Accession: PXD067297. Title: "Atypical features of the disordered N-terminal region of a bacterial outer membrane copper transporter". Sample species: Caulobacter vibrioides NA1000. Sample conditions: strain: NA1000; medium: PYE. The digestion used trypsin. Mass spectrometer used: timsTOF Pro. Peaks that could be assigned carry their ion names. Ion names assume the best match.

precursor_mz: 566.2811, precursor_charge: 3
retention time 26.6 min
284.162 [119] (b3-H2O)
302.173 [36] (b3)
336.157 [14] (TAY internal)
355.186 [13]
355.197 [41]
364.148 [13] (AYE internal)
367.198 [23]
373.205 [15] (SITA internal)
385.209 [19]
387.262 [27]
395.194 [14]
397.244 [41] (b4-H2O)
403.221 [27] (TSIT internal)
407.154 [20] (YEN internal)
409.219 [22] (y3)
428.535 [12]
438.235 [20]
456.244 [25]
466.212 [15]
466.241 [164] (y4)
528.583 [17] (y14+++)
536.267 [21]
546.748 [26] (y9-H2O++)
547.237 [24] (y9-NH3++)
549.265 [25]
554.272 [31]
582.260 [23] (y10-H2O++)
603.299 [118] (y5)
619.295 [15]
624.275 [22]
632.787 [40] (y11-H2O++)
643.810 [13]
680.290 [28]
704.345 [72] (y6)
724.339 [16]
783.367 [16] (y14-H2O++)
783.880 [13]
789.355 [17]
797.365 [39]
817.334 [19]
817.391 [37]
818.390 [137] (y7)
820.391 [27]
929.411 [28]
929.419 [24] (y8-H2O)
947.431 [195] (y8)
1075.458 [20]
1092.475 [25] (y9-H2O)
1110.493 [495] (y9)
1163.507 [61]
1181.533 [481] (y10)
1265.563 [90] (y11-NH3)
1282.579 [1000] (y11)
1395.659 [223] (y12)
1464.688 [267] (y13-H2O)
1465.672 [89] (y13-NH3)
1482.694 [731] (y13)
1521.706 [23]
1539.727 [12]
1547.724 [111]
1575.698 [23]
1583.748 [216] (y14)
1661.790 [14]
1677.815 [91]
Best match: LTSITAYENTHGFSR
Certainty: 0.99
Mods: none; Chemical formula: C74H113N21O25; Monoisotopic mass: 1695.8216 Da; Precursor mass error: -0.1 ppm; Backbone bonds with an ion: 12 of 14; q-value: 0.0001; Protein match: TonB-dependent receptor (CCNA_02048, A0A0H3C9P0); Protein's organism: Caulobacter vibrioides; Order not fixed by the main ion series: F13-R15